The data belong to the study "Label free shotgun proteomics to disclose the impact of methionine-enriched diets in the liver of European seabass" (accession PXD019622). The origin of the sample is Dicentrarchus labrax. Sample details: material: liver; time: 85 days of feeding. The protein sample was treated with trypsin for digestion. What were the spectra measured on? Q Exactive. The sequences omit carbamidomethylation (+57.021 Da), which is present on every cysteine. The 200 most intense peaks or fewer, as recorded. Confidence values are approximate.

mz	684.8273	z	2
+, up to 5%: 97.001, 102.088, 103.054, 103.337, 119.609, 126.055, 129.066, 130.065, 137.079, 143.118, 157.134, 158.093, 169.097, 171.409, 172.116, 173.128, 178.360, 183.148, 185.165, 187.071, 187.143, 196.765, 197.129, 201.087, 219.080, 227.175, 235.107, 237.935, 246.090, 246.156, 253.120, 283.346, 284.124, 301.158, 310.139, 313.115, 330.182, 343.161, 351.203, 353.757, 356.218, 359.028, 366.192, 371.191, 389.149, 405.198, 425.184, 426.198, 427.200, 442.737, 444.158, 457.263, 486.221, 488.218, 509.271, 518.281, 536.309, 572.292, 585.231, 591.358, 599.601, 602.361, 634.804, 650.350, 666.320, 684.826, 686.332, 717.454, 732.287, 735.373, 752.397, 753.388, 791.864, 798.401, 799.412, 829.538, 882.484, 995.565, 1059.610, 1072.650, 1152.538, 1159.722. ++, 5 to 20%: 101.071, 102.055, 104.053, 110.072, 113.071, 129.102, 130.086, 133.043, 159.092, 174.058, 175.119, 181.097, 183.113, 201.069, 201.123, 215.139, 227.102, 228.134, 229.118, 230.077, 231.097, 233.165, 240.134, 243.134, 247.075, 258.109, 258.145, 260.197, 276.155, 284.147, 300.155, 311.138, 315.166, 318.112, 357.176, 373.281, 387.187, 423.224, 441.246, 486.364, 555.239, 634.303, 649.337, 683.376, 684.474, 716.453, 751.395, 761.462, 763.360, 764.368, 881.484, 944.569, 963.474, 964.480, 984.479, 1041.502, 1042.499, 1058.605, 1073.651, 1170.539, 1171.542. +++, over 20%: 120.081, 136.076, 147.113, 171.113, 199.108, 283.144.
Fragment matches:
m/z 147.113: y1
m/z 276.155: y2
m/z 423.224: y3
m/z 536.309: y4
m/z 798.401: y6
m/z 984.479: y7
m/z 1041.502: y8
m/z 1170.539: y9
m/z 634.303: y10^2+
m/z 199.108: b2
m/z 129.102: y1-18
m/z 130.086: y1-17
m/z 258.145: y2-18
m/z 1152.538: y9-18
m/z 181.097: b2-18
m/z 310.139: b3-18
m/z 171.113: a2
m/z 300.155: a3
m/z 684.826: precursor^2+
m/z 284.124: int PEG
m/z 585.231: int PEGWD
m/z 102.055: imm. E
m/z 120.081: imm. F
m/z 159.092: imm. W
m/z 172.116: a2 iso1
m/z 301.158: a3 iso1
m/z 634.804: y10^2+ iso1
m/z 1042.499: y8 iso1
m/z 1171.542: y9 iso1
Plausible peptides:
1) TPEGWDFLFEK - 0.99
Calculated mass: 1367.6398 Da | Precursor error: +0.2 ppm | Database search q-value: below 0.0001 | Protein: Aminopeptidase (erap1b, A0A8C4HL08) | Location: 792-802 | Taxon: Dicentrarchus labrax | Order not fixed by the main ion series: D6-F7
Probable second peptide in the scan: FYNDLTEILLK [z=2] - y2 260.197, b2 311.138, y3 373.281, b3 425.184, y4 486.364, y6 716.453, y7 829.538, y8 944.569, y9 1058.605